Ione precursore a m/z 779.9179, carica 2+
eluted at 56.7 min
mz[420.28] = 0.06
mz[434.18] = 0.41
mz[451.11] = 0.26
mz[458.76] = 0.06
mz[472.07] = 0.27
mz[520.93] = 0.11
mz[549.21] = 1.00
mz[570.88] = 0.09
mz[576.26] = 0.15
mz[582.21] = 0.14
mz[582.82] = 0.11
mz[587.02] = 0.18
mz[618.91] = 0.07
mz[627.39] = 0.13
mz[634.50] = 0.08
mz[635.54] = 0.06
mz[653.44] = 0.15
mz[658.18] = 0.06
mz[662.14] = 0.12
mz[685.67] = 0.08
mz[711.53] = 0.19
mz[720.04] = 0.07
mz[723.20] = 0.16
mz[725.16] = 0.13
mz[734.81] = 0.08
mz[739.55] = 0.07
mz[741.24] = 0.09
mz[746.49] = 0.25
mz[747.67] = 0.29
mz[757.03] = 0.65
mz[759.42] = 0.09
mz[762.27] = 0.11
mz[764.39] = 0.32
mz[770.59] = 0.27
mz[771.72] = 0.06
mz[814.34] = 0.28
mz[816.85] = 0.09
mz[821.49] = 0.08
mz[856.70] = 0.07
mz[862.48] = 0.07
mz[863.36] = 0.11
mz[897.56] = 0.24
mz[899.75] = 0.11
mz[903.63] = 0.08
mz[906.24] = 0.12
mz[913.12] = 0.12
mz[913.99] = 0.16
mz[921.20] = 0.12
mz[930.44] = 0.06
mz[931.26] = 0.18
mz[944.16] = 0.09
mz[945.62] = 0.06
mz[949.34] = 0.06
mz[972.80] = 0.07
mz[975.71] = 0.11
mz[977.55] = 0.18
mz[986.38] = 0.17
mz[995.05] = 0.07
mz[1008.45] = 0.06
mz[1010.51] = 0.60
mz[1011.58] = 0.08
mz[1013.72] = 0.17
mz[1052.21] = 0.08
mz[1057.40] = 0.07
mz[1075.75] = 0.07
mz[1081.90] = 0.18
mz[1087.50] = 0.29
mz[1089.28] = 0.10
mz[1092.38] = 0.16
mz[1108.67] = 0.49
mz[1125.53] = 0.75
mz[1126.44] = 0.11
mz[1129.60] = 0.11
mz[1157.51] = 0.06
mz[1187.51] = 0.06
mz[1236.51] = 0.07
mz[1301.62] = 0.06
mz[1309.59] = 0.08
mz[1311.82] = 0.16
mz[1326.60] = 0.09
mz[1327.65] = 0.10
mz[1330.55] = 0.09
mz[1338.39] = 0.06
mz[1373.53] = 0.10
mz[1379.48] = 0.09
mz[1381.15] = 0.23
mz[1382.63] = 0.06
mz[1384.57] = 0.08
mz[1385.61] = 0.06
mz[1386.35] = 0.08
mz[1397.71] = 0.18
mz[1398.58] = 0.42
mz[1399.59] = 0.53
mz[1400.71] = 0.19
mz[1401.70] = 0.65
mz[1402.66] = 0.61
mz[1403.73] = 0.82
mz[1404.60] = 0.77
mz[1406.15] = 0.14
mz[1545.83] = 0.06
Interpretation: [TMTpro]-EDIDT[Formyl]AMK[TMTpro], 90%
Modifications: a TMTpro tag on the N-terminus, formylation on T5 and a TMTpro tag on K8 | Formula: C54[13C]14H113N11[15N]4O23S | Intensity explained: 20% | Cleavages seen: 5 of 7 | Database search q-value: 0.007 | Source protein: Hydroxyacyl-coenzyme A dehydrogenase, mitochondrial (Hadh, Q61425) | Taxon: Mus musculus | Order taken from the database: D4-T5, M7-K8
Peak identities: 434.18 b1 | 549.21 b2 | 582.21 y2 | 653.44 y3 | 759.42 b4-H2O | 897.56 y5 | 977.55 b6 | 1010.51 y6 | 1011.58 y6 M+1 | 1125.53 y7 | 1126.44 y7 M+1

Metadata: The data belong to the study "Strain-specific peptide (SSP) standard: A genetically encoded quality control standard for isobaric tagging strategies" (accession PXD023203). Organism(s): Mus musculus. The sample: material: liver; mixed channels: liver from 8 mouse strains (129S1/SvImJ, A/J, C57BL/6J, CAST/EiJ, NOD/ShiLtJ, NZO/HlLtJ, PWK/PhJ, WSB/EiJ). For digestion, trypsin was used. Spectra were recorded on Orbitrap Eclipse using CID fragmentation. The fragment scans are low resolution (about ±0.5 m/z).